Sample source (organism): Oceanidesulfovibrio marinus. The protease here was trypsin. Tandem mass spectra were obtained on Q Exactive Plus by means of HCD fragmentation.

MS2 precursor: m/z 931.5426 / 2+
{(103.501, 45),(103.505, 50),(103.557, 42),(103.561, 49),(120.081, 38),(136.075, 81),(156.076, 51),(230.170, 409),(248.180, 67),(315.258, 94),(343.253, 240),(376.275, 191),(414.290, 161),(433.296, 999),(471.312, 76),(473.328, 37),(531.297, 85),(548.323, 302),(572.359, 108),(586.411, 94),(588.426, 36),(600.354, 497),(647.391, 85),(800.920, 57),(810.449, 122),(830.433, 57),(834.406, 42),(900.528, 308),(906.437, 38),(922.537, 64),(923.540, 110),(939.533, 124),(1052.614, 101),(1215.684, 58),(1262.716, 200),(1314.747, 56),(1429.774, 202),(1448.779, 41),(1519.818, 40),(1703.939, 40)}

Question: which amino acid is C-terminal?
It is lysine (K).

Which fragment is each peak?
136.075 is imm Y; 230.170 is intact tag; 315.258 is a1; 343.253 is b1; 376.275 is y1; 414.290 is b2; 433.296 is y2; 471.312 is b3; 531.297 is y3-NH3; 548.323 is y3; 572.359 is a4; 600.354 is b4; 647.391 is y4; 810.449 is y5; 922.537 is prec-H2O++; 923.540 is y6; 939.533 is b7; 1052.614 is b8; 1215.684 is b9; 1262.716 is y9; 1314.747 is b10; 1429.774 is b11; 1448.779 is y11; 1519.818 is y12

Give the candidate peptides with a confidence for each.
1. (tmt)-LAGEPLEIYVN(deam)GK(tmt): 0.99

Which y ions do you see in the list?
y1, y2, y3, y4, y5, y6, y9, y11 and y12.

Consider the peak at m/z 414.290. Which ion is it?
That's b2 at m/z 414.290, in other words the first 2 residues (LA), charge 1+.

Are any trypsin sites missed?
No missed sites.